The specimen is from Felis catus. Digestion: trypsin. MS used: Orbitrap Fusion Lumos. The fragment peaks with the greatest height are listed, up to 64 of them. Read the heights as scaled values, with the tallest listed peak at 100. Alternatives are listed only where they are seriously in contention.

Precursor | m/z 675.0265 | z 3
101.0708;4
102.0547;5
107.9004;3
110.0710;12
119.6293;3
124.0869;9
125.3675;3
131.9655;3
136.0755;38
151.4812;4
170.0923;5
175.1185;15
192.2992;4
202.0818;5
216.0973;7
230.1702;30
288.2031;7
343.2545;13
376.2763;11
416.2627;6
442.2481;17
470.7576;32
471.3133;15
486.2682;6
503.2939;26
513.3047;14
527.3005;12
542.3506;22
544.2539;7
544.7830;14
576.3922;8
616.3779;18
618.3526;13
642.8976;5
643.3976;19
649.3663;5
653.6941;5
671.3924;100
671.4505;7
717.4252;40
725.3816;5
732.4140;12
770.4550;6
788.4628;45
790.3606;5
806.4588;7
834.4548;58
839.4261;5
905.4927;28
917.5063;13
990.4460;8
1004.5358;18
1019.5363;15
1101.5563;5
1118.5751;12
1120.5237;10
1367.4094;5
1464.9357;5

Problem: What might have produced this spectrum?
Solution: (tmt)-LQAEYANSEATISQLR - 99%

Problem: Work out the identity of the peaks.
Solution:
Q immonium 101.0708
E immonium 102.0547
Y immonium 136.0755
y1 175.1185
NS internal 202.0818
SQ internal 216.0973
whole tag 230.1702
y2 288.2031
b1 343.2545
y3 416.2627
b2 471.3133
y4-NH3 486.2682
y4 503.2939
b3 542.3506
y5 616.3779
a4 643.3976
b4 671.3924
y6 717.4252
y7-H2O 770.4550
y7 788.4628
a5 806.4588
b5 834.4548
b6 905.4927
y8 917.5063
y9 1004.5358
b7 1019.5363
y10-NH3 1101.5563
y10 1118.5751

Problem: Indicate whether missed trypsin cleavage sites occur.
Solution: The peptide contains none.

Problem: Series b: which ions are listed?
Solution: b1, b2, b3, b4, b5, b6 and b7.

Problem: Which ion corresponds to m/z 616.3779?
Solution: The signal at m/z 616.3779 is annotated y5: the last 5 residues (ISQLR), charge 1+.

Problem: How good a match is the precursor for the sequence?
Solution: Referenced to the computed m/z of 675.0268, the error is -0.4 ppm.